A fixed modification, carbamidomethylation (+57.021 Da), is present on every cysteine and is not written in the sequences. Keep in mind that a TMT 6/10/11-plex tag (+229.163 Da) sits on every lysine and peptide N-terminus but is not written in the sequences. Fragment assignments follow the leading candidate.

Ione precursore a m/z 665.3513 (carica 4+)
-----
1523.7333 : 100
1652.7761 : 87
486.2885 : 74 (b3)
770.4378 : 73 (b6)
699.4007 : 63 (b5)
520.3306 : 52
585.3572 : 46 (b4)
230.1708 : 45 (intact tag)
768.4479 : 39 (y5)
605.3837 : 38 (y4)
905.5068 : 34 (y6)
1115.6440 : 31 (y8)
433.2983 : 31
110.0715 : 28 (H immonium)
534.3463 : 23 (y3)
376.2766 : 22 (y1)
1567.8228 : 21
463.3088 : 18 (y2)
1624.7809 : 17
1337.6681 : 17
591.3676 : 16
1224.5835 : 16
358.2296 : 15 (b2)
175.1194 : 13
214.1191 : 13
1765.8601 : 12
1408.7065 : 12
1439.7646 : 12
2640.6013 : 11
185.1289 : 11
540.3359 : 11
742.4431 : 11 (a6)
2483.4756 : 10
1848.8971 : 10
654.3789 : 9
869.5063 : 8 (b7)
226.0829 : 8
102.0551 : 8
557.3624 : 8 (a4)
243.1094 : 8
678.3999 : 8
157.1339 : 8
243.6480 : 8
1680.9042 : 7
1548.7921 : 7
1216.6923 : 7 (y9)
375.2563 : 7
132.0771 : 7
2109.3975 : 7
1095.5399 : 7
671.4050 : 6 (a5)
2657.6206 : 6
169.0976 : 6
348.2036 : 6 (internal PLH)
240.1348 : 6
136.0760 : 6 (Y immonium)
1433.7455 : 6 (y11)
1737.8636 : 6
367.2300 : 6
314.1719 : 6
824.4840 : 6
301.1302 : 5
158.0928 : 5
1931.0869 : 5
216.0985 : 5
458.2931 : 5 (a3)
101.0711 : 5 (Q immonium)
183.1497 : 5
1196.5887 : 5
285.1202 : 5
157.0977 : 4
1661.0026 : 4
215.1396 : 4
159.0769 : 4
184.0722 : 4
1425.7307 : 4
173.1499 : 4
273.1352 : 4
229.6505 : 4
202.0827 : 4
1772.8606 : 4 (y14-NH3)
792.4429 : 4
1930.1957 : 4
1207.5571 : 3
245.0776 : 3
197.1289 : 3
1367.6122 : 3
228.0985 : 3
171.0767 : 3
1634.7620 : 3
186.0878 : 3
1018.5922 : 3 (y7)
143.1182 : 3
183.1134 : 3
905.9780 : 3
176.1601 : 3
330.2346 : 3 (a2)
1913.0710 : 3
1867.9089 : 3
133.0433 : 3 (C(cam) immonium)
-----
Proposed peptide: GAQVNAVNQNGCTPLHYAASK
Conf.: very high, 99%
Modifications: only the fixed ones
Monoisotopic mass: 2657.3750 Da
Precursor mass error: +0.4 ppm
Intensity explained: 46%
Protein: 26S proteasome non-ATPase regulatory subunit 10 (PSMD10, O75832)
Protein positions: 96-116
Neutral mass: 2657.376 Da

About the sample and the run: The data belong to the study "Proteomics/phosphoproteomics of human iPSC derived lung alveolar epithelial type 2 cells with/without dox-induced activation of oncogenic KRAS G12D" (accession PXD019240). The biological material was derived from Homo sapiens. Recorded for this sample: strain: iPSC line with NKX2-1 GFP and SFTPC tdTomato reporters; material: iPSC-derived alveolar epithelial type 2 cells; genotype: doxycycline-inducible KRAS G12D in AAVS1; extract: whole proteome; tmt mix: doxycycline vs vehicle. The digest was prepared with trypsin. Instrument of acquisition: Q Exactive HF-X. These are deconvoluted peaks, so an ion of higher charge, the precursor included, can appear at its 1+ m/z.